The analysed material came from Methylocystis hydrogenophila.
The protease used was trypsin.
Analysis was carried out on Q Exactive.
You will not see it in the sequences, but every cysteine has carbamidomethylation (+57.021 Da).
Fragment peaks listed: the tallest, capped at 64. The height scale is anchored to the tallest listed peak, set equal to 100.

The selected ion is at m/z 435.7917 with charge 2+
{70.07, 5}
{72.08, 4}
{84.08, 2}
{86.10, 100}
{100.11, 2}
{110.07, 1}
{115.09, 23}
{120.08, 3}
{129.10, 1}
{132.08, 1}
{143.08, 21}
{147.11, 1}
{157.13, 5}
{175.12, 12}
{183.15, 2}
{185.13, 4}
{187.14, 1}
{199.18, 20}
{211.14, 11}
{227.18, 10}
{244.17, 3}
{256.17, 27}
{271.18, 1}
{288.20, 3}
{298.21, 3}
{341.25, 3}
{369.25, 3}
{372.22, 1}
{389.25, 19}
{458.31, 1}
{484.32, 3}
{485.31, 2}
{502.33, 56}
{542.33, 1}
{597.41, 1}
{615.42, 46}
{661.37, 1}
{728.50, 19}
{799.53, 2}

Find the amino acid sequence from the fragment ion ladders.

Since the precursor at m/z 435.7917 has charge 2+, its neutral mass is 869.569 Da.

y series from the C-terminal end, starting value H2O + H+ (19.018):
y1 175.12: +156.10 = R
y2 288.20: +113.08 = L/I
y3 389.25: +101.05 = T
y4 502.33: +113.08 = L/I
y5 615.42: +113.09 = L/I
y6 728.50: +113.08 = L/I
y7 799.53: +71.03 = A
What is left from the last y ion to MH+: 71.05 = A

Beginning at a proton (1.007), read the b ions from the N-terminus:
b2 143.08: +142.07 = maybe A + A
b3 256.17: +113.09 = L/I
b4 369.25: +113.08 = L/I

The match is the peptide AALLLTLR. Its calculated mass is 869.570 Da. The steps do not tell L from I, so the letters chosen there are not shown by the ladders.

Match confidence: very high
Fragment assignments:
175.12 → y1
288.20 → y2
389.25 → y3
502.33 → y4
615.42 → y5
728.50 → y6
799.53 → y7
143.08 → b2
256.17 → b3
369.25 → b4
271.18 → y2-17
372.22 → y3-17
484.32 → y4-18
485.31 → y4-17
597.41 → y5-18
115.09 → a2
341.25 → a4
157.13 → int. AL-28
185.13 → int. AL
199.18 → int. LL-28
227.18 → int. LL
298.21 → int. ALL
86.10 → imm. L/I